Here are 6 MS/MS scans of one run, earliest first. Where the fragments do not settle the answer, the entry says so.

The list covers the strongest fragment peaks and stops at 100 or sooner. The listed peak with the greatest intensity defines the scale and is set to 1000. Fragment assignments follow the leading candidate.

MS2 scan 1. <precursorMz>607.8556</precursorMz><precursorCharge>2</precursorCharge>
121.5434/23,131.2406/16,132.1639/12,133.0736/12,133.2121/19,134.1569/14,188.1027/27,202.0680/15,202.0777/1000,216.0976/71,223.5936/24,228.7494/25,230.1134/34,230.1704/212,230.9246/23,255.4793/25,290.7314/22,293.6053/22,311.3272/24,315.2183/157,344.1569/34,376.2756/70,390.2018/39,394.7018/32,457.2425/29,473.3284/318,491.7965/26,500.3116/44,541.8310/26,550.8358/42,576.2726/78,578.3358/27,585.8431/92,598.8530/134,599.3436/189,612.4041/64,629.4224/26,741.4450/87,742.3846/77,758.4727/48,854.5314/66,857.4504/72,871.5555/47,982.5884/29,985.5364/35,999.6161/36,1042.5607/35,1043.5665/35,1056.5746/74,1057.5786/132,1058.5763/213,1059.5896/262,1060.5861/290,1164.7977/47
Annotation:
376.2756  y1 +K(tmt)
473.3284  y2 +P
758.4727  y4 +ER
871.5555  y5 +L
999.6161  y6 +Q
500.3116  y6^2
550.8358  y7^2 +T
216.0976  b2 +NT
344.1569  b3 +Q
457.2425  b4 +L
742.3846  b6 +ER
612.4041  y3-17
741.4450  y4-17
854.5314  y5-17
982.5884  y6-17
491.7965  y6-17^2
541.8310  y7-18^2
188.1027  a2
598.8530  parent-18^2
599.3436  parent-17^2
230.1704  whole tag
Match: NTQLERPK(tmt)
Confidence in the match: confident, 99%

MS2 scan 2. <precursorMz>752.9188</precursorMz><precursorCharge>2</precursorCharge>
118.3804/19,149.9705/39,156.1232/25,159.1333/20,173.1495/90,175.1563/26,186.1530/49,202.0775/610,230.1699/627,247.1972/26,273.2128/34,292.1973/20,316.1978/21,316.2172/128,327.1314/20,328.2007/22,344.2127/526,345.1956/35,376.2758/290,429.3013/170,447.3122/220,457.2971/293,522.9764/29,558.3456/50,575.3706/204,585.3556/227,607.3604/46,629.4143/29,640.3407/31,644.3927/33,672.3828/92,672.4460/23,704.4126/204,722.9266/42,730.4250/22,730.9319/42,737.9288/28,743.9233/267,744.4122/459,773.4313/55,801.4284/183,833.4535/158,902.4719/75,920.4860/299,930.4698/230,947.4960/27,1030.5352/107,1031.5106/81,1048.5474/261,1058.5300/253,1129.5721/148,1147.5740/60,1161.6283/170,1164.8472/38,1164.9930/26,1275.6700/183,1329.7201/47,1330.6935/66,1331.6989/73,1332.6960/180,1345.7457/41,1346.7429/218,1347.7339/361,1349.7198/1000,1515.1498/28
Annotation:
376.2758  y1 +K(tmt)
447.3122  y2 +A
575.3706  y3 +Q
704.4126  y4 +E
833.4535  y5 +E
920.4860  y6 +S
1048.5474  y7 +Q
1161.6283  y8 +I
344.2127  b1 +(tmt)-N
457.2971  b2 +I
585.3556  b3 +Q
672.3828  b4 +S
801.4284  b5 +E
930.4698  b6 +E
1058.5300  b7 +Q
1129.5721  b8 +A
558.3456  y3-17
902.4719  y6-18
1030.5352  y7-18
1031.5106  y7-17
316.2172  a1
429.3013  a2
644.3927  a4
773.4313  a5
744.4122  parent-17^2
230.1699  whole tag
Match: (tmt)-NIQSEEQAK(tmt)
Confidence in the match: confident, 99%

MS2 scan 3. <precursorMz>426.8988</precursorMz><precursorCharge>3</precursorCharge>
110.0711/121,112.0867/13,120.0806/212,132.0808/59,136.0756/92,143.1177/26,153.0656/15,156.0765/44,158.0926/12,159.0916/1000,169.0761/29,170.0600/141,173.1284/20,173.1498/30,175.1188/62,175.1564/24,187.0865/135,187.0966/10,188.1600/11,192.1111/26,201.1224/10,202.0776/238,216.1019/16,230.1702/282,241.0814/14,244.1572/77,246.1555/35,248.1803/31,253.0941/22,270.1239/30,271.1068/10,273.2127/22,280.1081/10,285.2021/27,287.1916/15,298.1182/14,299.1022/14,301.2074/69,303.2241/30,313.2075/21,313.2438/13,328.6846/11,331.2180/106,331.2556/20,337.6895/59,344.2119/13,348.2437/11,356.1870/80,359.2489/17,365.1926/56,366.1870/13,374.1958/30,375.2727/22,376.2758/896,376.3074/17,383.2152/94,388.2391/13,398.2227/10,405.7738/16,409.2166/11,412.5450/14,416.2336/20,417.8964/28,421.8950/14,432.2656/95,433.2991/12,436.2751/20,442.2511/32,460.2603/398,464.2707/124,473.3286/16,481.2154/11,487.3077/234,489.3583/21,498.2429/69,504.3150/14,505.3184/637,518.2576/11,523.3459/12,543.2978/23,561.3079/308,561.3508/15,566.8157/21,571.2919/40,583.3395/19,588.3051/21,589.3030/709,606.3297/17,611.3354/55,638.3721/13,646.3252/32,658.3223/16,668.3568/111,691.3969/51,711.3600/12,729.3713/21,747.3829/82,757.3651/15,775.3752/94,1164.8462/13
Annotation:
175.1188  y1 +R
246.1555  y2 +A
383.2152  y3 +H
192.1111  y3^2
498.2429  y4 +D
301.2074  b1 +(tmt)-A
464.2707  b2 +Y
611.3354  b3 +F
668.3568  b4 +G
158.0926  y1-17
366.1870  y3-17
481.2154  y4-17
273.2127  a1
436.2751  a2
583.3395  a3
110.0711  imm. H
112.0867  imm. R-17
120.0806  imm. F
136.0756  imm. Y
230.1702  whole tag
Match: (tmt)-AYFGIDHAR
Confidence in the match: fairly confident, 90%

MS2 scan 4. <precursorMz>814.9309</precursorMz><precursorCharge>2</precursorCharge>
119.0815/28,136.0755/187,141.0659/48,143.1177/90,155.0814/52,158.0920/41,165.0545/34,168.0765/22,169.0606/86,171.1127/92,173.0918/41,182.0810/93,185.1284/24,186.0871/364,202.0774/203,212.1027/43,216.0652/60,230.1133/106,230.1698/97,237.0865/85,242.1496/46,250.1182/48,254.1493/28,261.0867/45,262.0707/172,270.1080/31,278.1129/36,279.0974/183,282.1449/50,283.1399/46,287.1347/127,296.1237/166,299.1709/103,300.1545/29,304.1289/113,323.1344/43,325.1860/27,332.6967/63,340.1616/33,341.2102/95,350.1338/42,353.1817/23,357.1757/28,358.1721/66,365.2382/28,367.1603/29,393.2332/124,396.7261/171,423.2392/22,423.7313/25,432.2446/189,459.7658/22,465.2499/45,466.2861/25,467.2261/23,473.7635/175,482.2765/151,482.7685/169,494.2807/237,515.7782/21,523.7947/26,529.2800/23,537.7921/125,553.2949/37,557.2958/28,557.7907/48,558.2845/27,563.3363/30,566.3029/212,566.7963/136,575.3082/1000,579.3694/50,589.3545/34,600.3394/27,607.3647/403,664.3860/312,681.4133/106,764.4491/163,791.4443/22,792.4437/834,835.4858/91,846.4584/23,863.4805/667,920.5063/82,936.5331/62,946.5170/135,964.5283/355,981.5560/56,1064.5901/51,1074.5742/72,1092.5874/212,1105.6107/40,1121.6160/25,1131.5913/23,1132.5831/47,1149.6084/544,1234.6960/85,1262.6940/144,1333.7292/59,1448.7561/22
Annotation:
182.0810  y1 +Y
296.1237  y2 +N
367.1603  y3 +A
393.2332  b1 +(tmt)-Y
494.2807  b2 +T
607.3647  b3 +L
664.3860  b4 +G
792.4437  b5 +Q
863.4805  b6 +A
964.5283  b7 +T
1092.5874  b8 +Q
1149.6084  b9 +G
1262.6940  b10 +L
1333.7292  b11 +A
278.1129  y2-18
279.0974  y2-17
350.1338  y3-17
589.3545  b3-18
846.4584  b6-17
946.5170  b7-18
1074.5742  b8-18
1131.5913  b9-18
1132.5831  b9-17
365.2382  a1
466.2861  a2
579.3694  a3
764.4491  a5
835.4858  a6
936.5331  a7
1064.5901  a8
1121.6160  a9
1234.6960  a10
143.1177  internal LG-28
155.0814  internal AT-18
158.0920  internal GQ-28
171.1127  internal LG
173.0918  internal AT
185.1284  internal LA
186.0871  internal GQ
212.1027  internal TQ-18
230.1133  internal TQ
242.1496  internal GLA
287.1347  internal TQG
299.1709  internal LGQ
358.1721  internal GQAT
136.0755  imm. Y
230.1698  whole tag
Match: (tmt)-YTLGQATQGLANY
Confidence in the match: confident, 99%

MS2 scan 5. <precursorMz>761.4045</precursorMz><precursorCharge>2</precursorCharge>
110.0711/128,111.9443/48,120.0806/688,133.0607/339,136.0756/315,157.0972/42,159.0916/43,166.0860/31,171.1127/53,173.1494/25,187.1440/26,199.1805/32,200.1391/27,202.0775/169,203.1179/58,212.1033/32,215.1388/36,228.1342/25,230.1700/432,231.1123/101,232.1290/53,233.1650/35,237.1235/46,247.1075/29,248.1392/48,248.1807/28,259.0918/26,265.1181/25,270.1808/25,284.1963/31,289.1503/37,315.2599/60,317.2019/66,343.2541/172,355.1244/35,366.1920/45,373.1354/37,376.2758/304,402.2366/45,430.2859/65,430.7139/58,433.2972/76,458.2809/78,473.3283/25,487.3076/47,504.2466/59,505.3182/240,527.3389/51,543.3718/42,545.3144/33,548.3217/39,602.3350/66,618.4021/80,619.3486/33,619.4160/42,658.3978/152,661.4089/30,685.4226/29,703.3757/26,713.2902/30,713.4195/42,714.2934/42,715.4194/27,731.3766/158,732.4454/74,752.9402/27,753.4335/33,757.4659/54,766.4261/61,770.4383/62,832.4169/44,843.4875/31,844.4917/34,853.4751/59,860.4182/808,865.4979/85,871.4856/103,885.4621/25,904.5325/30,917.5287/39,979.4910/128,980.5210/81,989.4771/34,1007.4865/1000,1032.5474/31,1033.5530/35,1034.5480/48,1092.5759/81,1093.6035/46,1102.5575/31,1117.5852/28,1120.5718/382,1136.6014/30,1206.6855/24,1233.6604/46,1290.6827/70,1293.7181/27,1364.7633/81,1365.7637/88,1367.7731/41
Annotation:
133.0607  y1 +N
232.1290  y2 +V
289.1503  y3 +G
402.2366  y4 +I
343.2541  b1 +(tmt)-I
458.2809  b2 +D
545.3144  b3 +S
602.3350  b4 +G
731.3766  b5 +E
860.4182  b6 +E
1007.4865  b7 +F
1120.5718  b8 +I
1233.6604  b9 +I
1290.6827  b10 +G
989.4771  b7-18
1102.5575  b8-18
315.2599  a1
430.2859  a2
979.4910  a7
1092.5759  a8
157.0972  internal GV
171.1127  internal IG
259.0918  internal EE
270.1808  internal IGV
284.1963  internal IIG
120.0806  imm. F
230.1700  whole tag
Match: (tmt)-IDSGEEFIIGVN
Confidence in the match: confident, 99%

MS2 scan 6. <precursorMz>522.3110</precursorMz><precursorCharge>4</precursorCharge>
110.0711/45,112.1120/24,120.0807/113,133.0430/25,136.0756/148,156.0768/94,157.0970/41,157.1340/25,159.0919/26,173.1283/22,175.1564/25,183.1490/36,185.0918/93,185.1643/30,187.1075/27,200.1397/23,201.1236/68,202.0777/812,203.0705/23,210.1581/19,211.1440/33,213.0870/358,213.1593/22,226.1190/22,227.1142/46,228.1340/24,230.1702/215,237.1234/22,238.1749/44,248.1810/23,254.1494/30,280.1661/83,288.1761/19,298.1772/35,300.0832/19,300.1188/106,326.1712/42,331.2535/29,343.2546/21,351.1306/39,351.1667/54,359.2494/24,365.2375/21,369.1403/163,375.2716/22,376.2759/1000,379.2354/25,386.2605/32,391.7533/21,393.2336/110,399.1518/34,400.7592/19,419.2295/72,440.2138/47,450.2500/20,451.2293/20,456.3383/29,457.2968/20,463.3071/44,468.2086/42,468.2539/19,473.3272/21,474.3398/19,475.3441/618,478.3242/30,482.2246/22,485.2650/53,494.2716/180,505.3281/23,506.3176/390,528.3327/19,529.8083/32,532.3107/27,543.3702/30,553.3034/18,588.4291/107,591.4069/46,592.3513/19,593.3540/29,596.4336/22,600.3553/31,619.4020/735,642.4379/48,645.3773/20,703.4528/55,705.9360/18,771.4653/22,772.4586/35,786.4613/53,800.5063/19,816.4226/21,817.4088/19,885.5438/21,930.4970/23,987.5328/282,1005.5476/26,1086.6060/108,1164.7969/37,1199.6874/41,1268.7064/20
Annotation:
376.2759  y1 +K(tmt)
475.3441  y2 +V
238.1749  y2^2
588.4291  y3 +I
703.4528  y4 +D
800.5063  y5 +P
400.7592  y5^2
393.2336  b1 +(tmt)-Y
506.3176  b2 +L
619.4020  b3 +L
987.5328  b7
1086.6060  b8 +V
1199.6874  b9 +L
359.2494  y1-17
391.7533  y5-18^2
1268.7064  b10-18
365.2375  a1
478.3242  a2
591.4069  a3
157.0970  internal PS-28
173.1283  internal LS-28
183.1490  internal LP-28
185.0918  internal PS
185.1643  internal VL-28
201.1236  internal LS
211.1440  internal LP
213.0870  internal PD
213.1593  internal VL
280.1661  internal LPS-18
298.1772  internal LPS
300.1188  internal SPD
326.1712  internal PDI
369.1403  internal PSS(-h2o)D
468.2086  internal PSS(-h2o)DV
136.0756  imm. Y
230.1702  whole tag
Match: (tmt)-YLLPSS(-h2o)DVLSPDIVK(tmt)
Confidence in the match: tentative, 45%
Lower-ranked matches: (tmt)-YLLPSSD(-h2o)VLSPDIVK(tmt) (doubtful, 20%); (tmt)-YLLPS(-h2o)SDVLSPDIVK(tmt) (doubtful, 20%)
Same sequence; the site is what is uncertain.

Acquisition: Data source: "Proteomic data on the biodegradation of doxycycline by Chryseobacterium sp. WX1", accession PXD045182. The biological source of the sample is Chryseobacterium sp. P567. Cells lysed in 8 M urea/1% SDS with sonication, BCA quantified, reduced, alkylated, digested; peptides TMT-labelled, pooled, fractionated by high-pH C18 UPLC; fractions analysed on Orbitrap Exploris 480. The sample: strain: WX1; material: cells; time: 24 h; medium: doxycycline degradation medium. Protease: trypsin. Instrument: Orbitrap Exploris 480; fragmentation: HCD.